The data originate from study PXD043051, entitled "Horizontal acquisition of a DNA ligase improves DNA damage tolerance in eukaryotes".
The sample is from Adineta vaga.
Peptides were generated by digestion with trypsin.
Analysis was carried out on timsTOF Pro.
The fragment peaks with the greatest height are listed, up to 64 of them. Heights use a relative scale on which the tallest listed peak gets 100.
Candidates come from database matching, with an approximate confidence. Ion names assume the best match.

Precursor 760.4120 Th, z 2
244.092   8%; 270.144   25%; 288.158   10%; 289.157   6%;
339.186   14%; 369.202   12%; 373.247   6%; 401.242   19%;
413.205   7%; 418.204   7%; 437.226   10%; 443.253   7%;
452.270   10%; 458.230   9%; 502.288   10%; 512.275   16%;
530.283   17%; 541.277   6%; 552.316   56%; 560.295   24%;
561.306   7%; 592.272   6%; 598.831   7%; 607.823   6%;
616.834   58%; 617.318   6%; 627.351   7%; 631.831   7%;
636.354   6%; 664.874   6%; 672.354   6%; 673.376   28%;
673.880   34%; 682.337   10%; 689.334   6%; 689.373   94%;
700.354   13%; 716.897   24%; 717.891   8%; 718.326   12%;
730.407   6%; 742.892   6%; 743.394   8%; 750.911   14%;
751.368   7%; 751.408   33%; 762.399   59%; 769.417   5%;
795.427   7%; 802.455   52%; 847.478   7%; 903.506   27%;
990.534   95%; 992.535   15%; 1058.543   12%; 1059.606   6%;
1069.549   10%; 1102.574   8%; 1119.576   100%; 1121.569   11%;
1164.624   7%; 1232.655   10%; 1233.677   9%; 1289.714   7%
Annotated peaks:
552.316,y4
689.373,y5 +H
802.455,y6 +L
903.506,y7 +T
990.534,y8 +S
1119.576,y9 +E
560.295,y9++
1232.655,y10 +L
616.834,y10++
673.376,y11++ +L
716.897,y12++ +S
288.158,b3 +SSL
401.242,b4 +L
530.283,b5 +E
617.318,b6 +S
1069.549,b10
672.354,y5-NH3
443.253,y7-H2O++
1102.574,y9-NH3
607.823,y10-H2O++
664.874,y11-NH3++
270.144,b3-H2O
512.275,b5-H2O
700.354,b7-H2O
373.247,a4
502.288,a5
751.408,parent-H2O++
673.880,y11++ 13C
Rank 1: SSLLESTLHTVYR[Methyl], moderate
Precursor neutral mass: 1518.809 Da